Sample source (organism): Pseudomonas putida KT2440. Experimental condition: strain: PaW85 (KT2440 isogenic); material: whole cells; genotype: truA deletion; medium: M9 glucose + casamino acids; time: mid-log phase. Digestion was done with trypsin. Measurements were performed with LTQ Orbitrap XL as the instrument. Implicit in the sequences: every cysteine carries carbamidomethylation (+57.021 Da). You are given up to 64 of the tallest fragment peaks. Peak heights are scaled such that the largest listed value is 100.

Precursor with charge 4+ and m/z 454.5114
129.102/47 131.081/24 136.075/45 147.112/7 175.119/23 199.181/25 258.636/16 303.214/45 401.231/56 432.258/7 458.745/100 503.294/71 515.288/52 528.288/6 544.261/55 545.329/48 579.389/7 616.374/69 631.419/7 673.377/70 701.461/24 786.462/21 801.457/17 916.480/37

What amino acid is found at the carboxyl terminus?
The residue is arginine (R).

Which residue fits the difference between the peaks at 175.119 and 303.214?
That is a gap of 128.095, so it matches lysine (K) (residue mass 128.095).

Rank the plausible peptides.
QRLFQLLDGQLAEKR
Posterior probability: 0.99

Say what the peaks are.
{"y(1)": 175.119, "y(2)": 303.214, "y(7)(2+)": 401.231, "y(3)": 432.258, "y(8)(2+)": 458.745, "y(4)": 503.294, "y(9)(2+)": 515.288, "b(4)-NH3": 528.288, "y(5)": 616.374, "b(5)": 673.377, "b(6)": 786.462, "y(7)": 801.457, "y(8)": 916.480}

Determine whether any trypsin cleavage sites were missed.
2, namely after R2 and K14.

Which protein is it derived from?
Tryptophan--tRNA ligase (trpS, Q88NA1), residues 278 to 292.